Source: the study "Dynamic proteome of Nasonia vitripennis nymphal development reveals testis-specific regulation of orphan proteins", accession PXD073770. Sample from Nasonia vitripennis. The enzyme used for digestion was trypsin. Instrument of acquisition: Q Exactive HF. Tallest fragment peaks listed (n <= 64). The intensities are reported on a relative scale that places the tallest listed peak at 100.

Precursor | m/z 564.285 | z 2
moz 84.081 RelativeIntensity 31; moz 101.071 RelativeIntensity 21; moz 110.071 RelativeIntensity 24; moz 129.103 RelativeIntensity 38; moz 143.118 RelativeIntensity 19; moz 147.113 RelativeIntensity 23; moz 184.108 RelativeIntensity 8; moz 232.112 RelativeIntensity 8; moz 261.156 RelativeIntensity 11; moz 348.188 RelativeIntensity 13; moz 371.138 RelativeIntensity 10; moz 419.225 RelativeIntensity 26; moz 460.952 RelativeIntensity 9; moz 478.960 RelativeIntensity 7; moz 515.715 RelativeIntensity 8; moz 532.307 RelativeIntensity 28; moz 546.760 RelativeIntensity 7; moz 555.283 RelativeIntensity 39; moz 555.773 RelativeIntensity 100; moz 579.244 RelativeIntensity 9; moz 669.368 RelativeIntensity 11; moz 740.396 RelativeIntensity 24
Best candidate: QMQAHLASGGK
Estimated confidence: confident
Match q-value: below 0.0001; Precursor neutral mass: 1126.555 Da; Stretches of unproven order: Q1-Q3
Labelled peaks: {"precursor-NH3++": 555.77, "precursor-H2O++": 555.28, "y1-H2O": 129.10, "immonium K-NH3": 84.08, "y6": 532.31, "y5": 419.23, "immonium H": 110.07, "y8": 740.40, "y1": 147.11, "a1": 101.07, "y4": 348.19, "y7": 669.37, "y3": 261.16, "b3-NH3": 371.14, "a2": 232.11}